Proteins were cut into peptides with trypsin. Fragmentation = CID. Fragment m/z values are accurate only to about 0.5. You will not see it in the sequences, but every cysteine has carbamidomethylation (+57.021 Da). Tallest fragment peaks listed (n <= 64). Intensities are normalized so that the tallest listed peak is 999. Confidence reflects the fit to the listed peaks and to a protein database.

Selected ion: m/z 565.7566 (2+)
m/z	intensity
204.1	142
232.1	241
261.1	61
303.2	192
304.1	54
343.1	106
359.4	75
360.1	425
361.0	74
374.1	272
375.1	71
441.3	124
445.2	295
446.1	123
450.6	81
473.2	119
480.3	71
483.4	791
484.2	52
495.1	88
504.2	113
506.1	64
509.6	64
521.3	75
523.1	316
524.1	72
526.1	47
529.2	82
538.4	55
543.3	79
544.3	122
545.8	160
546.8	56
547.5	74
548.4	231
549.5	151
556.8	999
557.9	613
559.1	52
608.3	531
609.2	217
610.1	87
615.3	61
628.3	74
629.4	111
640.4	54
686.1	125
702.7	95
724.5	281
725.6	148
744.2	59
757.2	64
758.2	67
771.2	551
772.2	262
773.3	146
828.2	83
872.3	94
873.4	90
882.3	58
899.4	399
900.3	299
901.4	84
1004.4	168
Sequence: CAQYYAAGAR (prob. 99%)
Mods: only the fixed ones | Elemental formula: C48H71N15O15S | Mass error: +1.0 ppm | Explained intensity: 52% | Order not fixed by the main ion series: C1-A2, G8-R10
Peak identities: y3+ (303.2), y4+ (374.1), y5+ (445.2), y6+ (608.3), y7+ (771.2), y8+ (899.4), b2+ (232.1), b3+ (360.1), b4+ (523.1), b5+ (686.1), b6+ (757.2), b7+ (828.2), y8-NH3+ (882.3), b3-NH3+ (343.1), b4-NH3+ (506.1), a2+ (204.1), a4+ (495.1), precursor-H2O++ (556.8), b3+ 13C (361.0), y4+ 13C (375.1), y5+ 13C (446.1), b4+ 13C (524.1), y6+ 13C (609.2), y7+ 13C (772.2)